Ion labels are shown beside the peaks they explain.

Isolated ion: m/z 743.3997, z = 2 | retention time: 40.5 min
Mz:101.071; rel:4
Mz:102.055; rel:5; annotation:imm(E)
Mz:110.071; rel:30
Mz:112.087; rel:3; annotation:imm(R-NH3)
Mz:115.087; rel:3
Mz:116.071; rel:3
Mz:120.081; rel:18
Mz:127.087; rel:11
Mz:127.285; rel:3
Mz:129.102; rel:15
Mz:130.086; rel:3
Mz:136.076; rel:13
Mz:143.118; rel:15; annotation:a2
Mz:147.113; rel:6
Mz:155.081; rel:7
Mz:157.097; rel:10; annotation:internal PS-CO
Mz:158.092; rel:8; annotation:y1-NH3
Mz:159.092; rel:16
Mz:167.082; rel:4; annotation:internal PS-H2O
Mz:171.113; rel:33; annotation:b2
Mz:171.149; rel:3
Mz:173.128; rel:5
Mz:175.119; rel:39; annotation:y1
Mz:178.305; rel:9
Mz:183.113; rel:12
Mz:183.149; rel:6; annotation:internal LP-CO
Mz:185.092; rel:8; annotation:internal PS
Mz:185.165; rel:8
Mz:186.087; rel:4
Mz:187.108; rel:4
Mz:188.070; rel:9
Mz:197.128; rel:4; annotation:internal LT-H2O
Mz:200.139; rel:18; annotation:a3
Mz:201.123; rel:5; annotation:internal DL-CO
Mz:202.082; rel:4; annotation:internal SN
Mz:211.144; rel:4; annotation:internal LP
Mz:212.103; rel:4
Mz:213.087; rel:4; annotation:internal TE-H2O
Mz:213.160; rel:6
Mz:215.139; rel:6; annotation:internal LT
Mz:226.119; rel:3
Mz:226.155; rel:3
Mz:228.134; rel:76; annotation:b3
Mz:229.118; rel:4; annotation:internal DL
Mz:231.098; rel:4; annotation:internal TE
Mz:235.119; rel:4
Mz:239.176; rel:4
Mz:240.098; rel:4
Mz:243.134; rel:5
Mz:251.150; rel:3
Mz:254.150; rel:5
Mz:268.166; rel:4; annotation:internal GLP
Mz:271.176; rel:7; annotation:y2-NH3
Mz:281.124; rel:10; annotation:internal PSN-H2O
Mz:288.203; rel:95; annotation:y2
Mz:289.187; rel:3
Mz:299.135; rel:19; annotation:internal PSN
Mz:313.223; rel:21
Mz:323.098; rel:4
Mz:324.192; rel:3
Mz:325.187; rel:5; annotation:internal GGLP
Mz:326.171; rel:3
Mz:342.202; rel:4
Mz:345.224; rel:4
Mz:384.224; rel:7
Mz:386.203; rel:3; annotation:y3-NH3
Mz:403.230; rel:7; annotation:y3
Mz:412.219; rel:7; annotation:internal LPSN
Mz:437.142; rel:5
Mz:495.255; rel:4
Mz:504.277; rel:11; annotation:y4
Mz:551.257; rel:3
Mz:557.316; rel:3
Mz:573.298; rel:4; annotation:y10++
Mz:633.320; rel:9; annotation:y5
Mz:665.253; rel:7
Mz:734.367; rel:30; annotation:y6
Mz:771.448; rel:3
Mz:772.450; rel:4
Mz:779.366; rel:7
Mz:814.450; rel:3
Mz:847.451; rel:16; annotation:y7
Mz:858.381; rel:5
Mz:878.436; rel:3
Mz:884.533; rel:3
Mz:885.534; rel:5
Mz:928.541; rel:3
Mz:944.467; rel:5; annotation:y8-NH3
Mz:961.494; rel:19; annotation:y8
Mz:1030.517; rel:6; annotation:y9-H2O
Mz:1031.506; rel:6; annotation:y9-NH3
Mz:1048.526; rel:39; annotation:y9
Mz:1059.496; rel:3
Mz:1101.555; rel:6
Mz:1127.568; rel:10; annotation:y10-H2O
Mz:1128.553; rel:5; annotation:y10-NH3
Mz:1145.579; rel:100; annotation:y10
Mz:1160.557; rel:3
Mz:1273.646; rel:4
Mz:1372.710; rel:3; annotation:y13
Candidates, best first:
1) LGGLPSNLTETDLR	99%
Chemical formula: C63H108N18O23 | Monoisotopic mass: 1484.7835 Da | Precursor mass error: +0.9 ppm | Protein match: RRM domain-containing protein (O3P69_005910, A0AAW0U595) | Species: Scylla paramamosain | Precursor neutral mass: 1484.785 Da

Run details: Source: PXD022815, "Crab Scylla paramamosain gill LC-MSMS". Sample origin: Scylla paramamosain. Proteins were cut into peptides with trypsin. Fragment spectra were generated by HCD and measured on Orbitrap Fusion Lumos.